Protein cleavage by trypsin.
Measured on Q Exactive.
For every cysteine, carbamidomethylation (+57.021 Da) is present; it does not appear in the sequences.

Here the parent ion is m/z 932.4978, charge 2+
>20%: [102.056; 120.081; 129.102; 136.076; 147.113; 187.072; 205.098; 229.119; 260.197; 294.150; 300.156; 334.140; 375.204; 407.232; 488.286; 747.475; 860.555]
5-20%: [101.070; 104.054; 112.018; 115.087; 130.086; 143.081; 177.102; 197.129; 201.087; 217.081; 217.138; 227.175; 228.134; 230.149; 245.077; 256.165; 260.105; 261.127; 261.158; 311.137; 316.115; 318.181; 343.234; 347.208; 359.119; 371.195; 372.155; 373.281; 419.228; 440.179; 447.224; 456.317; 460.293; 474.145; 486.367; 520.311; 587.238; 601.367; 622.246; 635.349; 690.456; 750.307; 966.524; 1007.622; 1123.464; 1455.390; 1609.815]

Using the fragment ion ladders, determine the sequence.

Neutral mass 1862.981 Da (precursor m/z 932.4978, 2+).

Stepping through the y ions from the C-terminus, beginning from water plus a proton (19.018):
y1 147.113: +128.095 = K
y2 260.197: +113.084 = L/I
y3 373.281: +113.084 = L/I
y4 486.367: +113.086 = L/I
y6 690.456: +204.089 = possibly F + G
y7 747.475: +57.019 = G
y8 860.555: +113.080 = L/I
y9 1007.622: +147.067 = F
Final y -> MH+: 856.37 = residues not identified by this step

b series, N-terminal residue first, counted from a proton (1.007):
b2 143.081: +142.074 = maybe A + A
b3 256.165: +113.084 = L/I
b4 371.195: +115.030 = D

Joining the ladders at b 371.195 and y 1007.622: 486.18 = residues not identified by this step

Combined: (142.074 Da)LD(486.18 Da)FLG(204.089 Da)LLLK. These steps give only the mass of each gap. Each L may be isoleucine.

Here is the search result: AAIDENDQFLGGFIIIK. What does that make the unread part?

Gap 142.074 -> AA (142.074)
Gap 486.18 -> ENDQ (486.171)
Gap 204.089 -> GF (204.090)
Its calculated mass is 1862.978 Da, and the precursor gives 1862.981.

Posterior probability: 99%
Peaks accounted for: {"F immonium": 120.081, "y7": 747.475, "internal-FLGG": 375.204, "y1": 147.113, "y8": 860.555, "y2": 260.197, "y1-H2O": 129.102, "E immonium": 102.056, "internal-AID": 300.156, "b2": 143.081, "Q immonium": 101.070, "y3": 373.281, "y1-NH3": 130.086, "internal-FLG": 318.181, "y9": 1007.622, "y4": 486.367, "internal-DEND": 474.145, "y6": 690.456, "internal-DEN": 359.119, "internal-LGG": 228.134, "a2": 115.087, "b3": 256.165, "b4": 371.195}